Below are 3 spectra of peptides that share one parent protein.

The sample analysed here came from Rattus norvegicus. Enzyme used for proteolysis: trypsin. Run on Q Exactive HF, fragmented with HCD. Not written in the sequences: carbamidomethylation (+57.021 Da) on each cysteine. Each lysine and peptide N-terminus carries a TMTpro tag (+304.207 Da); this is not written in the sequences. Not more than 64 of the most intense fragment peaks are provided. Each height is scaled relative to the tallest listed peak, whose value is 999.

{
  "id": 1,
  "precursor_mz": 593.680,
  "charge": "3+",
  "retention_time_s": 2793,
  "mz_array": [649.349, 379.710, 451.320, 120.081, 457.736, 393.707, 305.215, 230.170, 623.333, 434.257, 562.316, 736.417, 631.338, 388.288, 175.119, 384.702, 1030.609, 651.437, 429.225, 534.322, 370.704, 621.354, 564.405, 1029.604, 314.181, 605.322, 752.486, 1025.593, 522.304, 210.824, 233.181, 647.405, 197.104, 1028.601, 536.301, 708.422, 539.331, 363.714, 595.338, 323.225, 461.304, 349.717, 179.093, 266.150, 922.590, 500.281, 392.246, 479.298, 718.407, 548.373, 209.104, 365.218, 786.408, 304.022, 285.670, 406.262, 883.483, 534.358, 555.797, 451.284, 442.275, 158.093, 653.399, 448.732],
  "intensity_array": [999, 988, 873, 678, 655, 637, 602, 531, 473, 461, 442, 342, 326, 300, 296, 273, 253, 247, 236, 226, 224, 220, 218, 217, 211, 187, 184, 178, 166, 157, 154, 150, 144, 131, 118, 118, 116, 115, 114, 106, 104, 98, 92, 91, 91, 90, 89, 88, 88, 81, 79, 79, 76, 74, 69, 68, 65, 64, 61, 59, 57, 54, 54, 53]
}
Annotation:
451.320: y1
564.405: y2
651.437: y3
752.486: y4
922.590: y6
434.257: b1
562.316: b2
649.349: b3
786.408: b4
393.707: b4++
429.225: b5++
457.736: b6++
631.338: b3-H2O
384.702: b4-H2O++
448.732: b6-H2O++
555.797: b8-H2O++
406.262: a1
534.322: a2
621.354: a3
209.104: int(HA)
305.215: tag ion
Peptide: EQSHAGLTSLK [0.99]

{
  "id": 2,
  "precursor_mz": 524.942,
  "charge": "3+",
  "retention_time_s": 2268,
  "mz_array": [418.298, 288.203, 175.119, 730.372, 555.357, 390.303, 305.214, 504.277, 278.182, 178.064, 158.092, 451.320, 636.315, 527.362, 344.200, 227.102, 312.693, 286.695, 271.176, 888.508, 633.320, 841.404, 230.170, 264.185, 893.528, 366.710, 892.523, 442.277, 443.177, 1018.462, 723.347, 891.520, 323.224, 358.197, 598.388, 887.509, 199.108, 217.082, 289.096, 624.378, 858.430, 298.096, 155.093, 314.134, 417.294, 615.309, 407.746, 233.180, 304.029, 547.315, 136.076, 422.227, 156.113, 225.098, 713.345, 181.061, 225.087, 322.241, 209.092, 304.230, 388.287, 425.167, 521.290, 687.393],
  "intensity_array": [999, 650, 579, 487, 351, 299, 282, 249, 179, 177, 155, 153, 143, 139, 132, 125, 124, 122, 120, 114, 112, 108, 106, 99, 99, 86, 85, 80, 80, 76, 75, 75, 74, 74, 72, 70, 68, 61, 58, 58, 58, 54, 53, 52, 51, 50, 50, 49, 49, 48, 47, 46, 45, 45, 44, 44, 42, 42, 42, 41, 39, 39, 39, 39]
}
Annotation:
175.119: y1
288.203: y2
504.277: y4
633.320: y5
730.372: y6
858.430: y7
1018.462: y8
418.298: b1
555.357: b2
278.182: b2++
358.197: b3++
422.227: b4++
158.092: y1-NH3
271.176: y2-NH3
615.309: y5-H2O
713.345: y6-NH3
841.404: y7-NH3
390.303: a1
527.362: a2
687.393: a3
199.108: int(PE-CO)
209.092: int(PE-H2O)
217.082: int(ES)
227.102: int(PE)
289.096: int(CQ)
298.096: int(HC)
314.134: int(PES)
443.177: int(PESE)
305.214: tag ion
Peptide: LHCQPESELR [0.99]

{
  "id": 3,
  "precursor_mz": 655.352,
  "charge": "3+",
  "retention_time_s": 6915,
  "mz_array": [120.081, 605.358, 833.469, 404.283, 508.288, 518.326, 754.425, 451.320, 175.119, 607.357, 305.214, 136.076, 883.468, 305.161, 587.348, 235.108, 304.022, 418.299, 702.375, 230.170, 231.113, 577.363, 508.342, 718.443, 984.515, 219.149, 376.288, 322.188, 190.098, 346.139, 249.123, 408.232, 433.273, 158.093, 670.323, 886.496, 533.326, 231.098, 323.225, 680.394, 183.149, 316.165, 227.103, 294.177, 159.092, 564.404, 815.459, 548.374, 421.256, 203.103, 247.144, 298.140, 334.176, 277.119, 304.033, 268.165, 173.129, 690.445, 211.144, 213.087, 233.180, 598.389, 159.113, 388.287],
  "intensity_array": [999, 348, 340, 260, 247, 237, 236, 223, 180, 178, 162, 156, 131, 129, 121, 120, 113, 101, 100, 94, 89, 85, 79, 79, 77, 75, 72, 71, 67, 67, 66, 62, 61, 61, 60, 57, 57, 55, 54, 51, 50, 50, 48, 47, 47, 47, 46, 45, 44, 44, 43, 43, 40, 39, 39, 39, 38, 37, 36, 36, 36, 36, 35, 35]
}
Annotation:
175.119: y1
322.188: y2
421.256: y3
508.288: y4
607.357: y5
754.425: y6
883.468: y7
984.515: y8
404.283: b1
518.326: b2
605.358: b3
718.443: b4
833.469: b5
158.093: y1-NH3
305.161: y2-NH3
587.348: b3-H2O
815.459: b5-H2O
376.288: a1
577.363: a3
690.445: a4
203.103: int(TE-CO)
213.087: int(TE-H2O)
219.149: int(FV-CO)
231.098: int(TE)
231.113: int(FT-H2O)
247.144: int(FV)
249.123: int(FT)
277.119: int(EF)
316.165: int(FVS-H2O)
334.176: int(FVS)
120.081: imm(F)
305.214: tag ion
Peptide: VNSLDFTEFVSVFR [0.99]

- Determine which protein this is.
  2-oxo-4-hydroxy-4-carboxy-5-ureidoimidazoline decarboxylase (Urad, M0RCU5).

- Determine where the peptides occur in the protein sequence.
  VNSLDFTEFVSVFR (6-19), EQSHAGLTSLK (87-97), LHCQPESELR (139-148).

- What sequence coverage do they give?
  Residues covered: 35; residues in the protein: 214; coverage: 16%.